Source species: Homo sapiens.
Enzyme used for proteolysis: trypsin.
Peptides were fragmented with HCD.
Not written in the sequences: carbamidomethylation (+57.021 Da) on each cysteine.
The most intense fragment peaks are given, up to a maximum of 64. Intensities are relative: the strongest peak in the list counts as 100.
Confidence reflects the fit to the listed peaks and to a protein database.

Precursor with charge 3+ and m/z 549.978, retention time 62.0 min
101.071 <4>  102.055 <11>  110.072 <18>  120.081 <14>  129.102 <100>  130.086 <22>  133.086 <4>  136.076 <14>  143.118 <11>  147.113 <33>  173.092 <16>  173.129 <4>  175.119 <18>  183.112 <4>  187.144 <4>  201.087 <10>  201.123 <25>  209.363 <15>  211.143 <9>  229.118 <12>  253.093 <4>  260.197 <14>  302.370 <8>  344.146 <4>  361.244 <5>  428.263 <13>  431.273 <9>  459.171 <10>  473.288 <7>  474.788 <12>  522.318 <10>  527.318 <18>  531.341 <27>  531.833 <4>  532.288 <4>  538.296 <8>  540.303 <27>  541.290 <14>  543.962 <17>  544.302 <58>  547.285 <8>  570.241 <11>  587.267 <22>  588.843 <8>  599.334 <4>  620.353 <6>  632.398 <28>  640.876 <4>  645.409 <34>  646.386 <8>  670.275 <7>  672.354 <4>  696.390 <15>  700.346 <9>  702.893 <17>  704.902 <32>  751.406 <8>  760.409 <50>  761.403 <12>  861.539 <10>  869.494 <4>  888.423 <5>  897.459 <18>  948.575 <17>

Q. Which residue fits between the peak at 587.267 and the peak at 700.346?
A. The peaks are 113.079 apart, matching leucine or isoleucine (L/I) with residue mass 113.084.

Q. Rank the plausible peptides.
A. KDLDDISTKTGITLK
Certainty: almost certain, 99%
Close rivals: none

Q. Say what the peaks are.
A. y1 +K 147.113 | y2 +L 260.197 | y3 +T 361.244 | y5 +GI 531.341 | y6 +T 632.398 | y8 +TK 861.539 | y8^2 431.273 | y9 +S 948.575 | y9^2 474.788 | y11^2 +DI 588.843 | y13^2 +LD 702.893 | y14^2 +D 760.409 | b5 587.267 | b6 +I 700.346 | b8 +ST 888.423 | b14^2 751.406 | y1-H2O 129.102 | y1-NH3 130.086 | y10-H2O^2 522.318 | b5-NH3 570.241 | a6 672.354 | precursor-NH3^3 544.302 | int(DLD) 344.146 | int(DLDD) 459.171

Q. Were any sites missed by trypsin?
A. Yes: after K1 and K9 (2 in all).